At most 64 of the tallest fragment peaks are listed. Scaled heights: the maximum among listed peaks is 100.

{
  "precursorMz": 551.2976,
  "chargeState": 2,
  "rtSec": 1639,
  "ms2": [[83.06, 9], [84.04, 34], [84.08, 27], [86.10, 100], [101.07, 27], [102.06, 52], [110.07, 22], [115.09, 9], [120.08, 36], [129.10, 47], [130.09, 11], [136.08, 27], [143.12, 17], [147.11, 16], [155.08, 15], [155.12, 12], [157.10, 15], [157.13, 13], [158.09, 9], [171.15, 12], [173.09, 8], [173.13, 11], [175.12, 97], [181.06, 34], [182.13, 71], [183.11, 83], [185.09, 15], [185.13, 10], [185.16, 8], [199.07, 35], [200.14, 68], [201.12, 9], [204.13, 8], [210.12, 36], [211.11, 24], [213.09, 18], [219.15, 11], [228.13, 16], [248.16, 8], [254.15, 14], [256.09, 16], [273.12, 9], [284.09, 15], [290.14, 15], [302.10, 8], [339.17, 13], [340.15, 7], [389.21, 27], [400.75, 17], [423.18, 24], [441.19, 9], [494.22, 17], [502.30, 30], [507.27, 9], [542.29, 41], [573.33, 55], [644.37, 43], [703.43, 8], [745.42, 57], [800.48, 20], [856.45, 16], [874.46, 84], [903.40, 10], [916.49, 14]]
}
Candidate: QVETAALVDR (prob. 99%)
Modifications: none
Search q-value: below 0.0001
From protein: Translation initiation factor eIF2B subunit gamma (PHATR_46656, B5Y3C7)
Observed mass: 1100.581 Da
Assigned peaks: 84.04 -> imm. E-H2O, 86.10 -> imm. L/I, 101.07 -> a1+, 102.06 -> imm. E, 155.08 -> internal-TA-H2O, 157.13 -> internal-AL-CO, 158.09 -> y1-NH3+, 173.09 -> internal-TA, 175.12 -> y1+, 185.13 -> internal-AL, 200.14 -> a2+, 210.12 -> b2-H2O+, 211.11 -> b2-NH3+, 228.13 -> b2+, 273.12 -> y2-NH3+, 290.14 -> y2+, 339.17 -> b3-H2O+, 340.15 -> b3-NH3+, 389.21 -> y3+, 441.19 -> b4-NH3+, 502.30 -> y4+, 542.29 -> precursor-H2O++, 573.33 -> y5+, 644.37 -> y6+, 745.42 -> y7+, 856.45 -> y8-H2O+, 874.46 -> y8+

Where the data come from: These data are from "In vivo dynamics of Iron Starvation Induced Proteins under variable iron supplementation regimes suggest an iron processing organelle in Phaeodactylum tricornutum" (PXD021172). Organism(s): Phaeodactylum tricornutum. Sample details: material: cells. Digestion enzyme: trypsin. Measurements were performed with Q Exactive Plus as the instrument.